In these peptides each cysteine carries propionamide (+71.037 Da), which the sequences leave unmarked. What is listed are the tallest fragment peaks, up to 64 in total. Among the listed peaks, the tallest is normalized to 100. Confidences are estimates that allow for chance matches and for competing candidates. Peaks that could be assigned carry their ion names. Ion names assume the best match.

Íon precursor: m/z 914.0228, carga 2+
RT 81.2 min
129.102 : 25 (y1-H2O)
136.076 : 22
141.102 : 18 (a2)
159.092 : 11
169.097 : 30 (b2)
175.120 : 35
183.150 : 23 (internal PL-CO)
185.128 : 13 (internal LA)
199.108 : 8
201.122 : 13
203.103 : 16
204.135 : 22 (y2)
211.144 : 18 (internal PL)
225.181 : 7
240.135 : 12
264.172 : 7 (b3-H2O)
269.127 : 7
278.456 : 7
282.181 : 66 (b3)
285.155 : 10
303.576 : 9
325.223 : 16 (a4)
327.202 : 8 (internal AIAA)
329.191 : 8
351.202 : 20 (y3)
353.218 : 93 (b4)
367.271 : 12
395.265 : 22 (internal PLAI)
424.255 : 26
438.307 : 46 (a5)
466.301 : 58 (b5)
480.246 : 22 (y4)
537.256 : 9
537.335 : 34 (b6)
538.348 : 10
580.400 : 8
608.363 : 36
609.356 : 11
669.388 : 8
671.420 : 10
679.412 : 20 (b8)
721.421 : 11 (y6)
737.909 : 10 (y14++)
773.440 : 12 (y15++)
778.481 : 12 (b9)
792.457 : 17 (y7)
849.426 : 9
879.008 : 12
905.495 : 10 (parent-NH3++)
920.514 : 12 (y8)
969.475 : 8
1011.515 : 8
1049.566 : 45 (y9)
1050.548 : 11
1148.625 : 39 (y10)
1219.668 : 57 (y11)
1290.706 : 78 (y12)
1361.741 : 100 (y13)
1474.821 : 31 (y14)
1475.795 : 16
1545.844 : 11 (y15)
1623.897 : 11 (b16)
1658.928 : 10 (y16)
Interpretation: APLAIAAAVEQALKEFGK (confidence 99%)
Mods: none
Precursor mass error: +0.5 ppm
Bond coverage: 14 of 17
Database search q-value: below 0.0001
Source protein: Peroxisomal 2,4-dienoyl-CoA reductase [(3E)-enoyl-CoA-producing] (DECR2, Q3ZBW6)
Observed mass: 1826.031 Da

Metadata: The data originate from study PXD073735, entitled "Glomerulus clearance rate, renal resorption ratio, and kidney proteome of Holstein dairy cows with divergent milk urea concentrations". Species: Bos taurus. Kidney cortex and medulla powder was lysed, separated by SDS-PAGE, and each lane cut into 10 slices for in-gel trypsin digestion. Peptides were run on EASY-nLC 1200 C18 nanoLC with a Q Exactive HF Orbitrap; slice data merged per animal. Sample conditions: strain: German Holstein; material: kidney cortex and medulla; medium: total mixed ration, 15% crude protein. Digestion was done with trypsin. Spectra were acquired on Q Exactive HF.